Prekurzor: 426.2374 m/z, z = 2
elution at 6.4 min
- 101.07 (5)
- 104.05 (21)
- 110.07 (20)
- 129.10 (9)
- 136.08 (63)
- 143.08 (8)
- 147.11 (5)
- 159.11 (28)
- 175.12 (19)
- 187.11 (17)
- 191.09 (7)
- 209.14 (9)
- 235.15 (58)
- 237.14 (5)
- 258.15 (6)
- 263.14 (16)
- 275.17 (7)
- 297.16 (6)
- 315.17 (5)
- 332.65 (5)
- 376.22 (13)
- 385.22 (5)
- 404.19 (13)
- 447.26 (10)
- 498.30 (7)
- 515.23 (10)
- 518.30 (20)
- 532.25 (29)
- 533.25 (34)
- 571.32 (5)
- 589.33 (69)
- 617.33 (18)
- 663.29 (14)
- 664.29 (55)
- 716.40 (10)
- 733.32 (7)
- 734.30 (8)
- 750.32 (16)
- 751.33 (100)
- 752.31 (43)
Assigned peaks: 147.11 -> y1+ +K; 275.17 -> y2+ +Q; 376.22 -> y3+ +T; 447.26 -> y4+ +A; 518.30 -> y5+ +A; 589.33 -> y6+ +A; 263.14 -> b2+ +VY; 129.10 -> y1-H2O+; 258.15 -> y2-NH3+; 571.32 -> y6-H2O+; 235.15 -> a2+; 315.17 -> internal AAAT; 101.07 -> imm. Q; 136.08 -> imm. Y
Plausible peptides:
1. VYAAATQK (confident)
Modifications: none | Formula: C38H62N10O12 | Monoisotopic mass: 850.4549 Da | Explained intensity: 36% | Bond coverage: 6 of 7 | Protein match: Uncharacterized protein (C3Y92_18570, A0A4P6HQY1) | Protein positions: 257-264 | Measured neutral mass: 850.460 Da
Probable second peptide in the scan: VSMQNDR (2+, m/z 425.20): 175.12 -> y1+; 187.11 -> b2+; 404.19 -> y3+; 532.25 -> y4+; 663.29 -> y5+; 750.32 -> y6+

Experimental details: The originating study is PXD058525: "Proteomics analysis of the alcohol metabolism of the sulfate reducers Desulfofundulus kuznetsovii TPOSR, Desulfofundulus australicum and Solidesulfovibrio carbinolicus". Sample conditions: material: cells; genotype: wild type; treatment: electron donor: ethanol; dose: 20 mM; medium: sulfate basal medium with cobalt and vitamin B12; time: mid-exponential phase. Digested with trypsin. Fragment spectra were generated by HCD and measured on Orbitrap Exploris 480.